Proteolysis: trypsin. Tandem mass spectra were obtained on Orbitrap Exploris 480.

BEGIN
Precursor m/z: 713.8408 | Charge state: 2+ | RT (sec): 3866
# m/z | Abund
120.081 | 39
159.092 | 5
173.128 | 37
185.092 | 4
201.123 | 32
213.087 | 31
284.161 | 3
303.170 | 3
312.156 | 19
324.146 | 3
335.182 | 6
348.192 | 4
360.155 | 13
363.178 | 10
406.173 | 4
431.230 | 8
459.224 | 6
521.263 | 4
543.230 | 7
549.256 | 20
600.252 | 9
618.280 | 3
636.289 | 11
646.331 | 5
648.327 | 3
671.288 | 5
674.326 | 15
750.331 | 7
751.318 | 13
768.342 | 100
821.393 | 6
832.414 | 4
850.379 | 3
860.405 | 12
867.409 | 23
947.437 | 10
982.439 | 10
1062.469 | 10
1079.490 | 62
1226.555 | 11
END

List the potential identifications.
1. SIFPDVPAGHWSN: 0.99

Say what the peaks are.
m/z 768.342: y7
m/z 1079.490: y10
m/z 120.081: imm F
m/z 173.128: a2
m/z 201.123: b2
m/z 213.087: int PD
m/z 867.409: y8
m/z 549.256: int PAGHW
m/z 312.156: int PDV
m/z 360.155: int FPD
m/z 751.318: y7-17
m/z 636.289: int PAGHWS
m/z 1226.555: y11
m/z 982.439: y9
m/z 363.178: int PAGH
m/z 1062.469: y10-17
m/z 600.252: y5
m/z 750.331: y7-18
m/z 543.230: y4
m/z 459.224: int FPDV
m/z 671.288: y6
m/z 159.092: imm W
m/z 348.192: b3
m/z 406.173: y3
m/z 185.092: int PD-28
m/z 850.379: y8-17
m/z 324.146: int HW

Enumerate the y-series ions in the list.
y3, y4, y5, y6, y7, y8, y9, y10 and y11.

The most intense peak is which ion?
The signal at m/z 768.342 is annotated y7: the last 7 residues (PAGHWSN), charge 1+.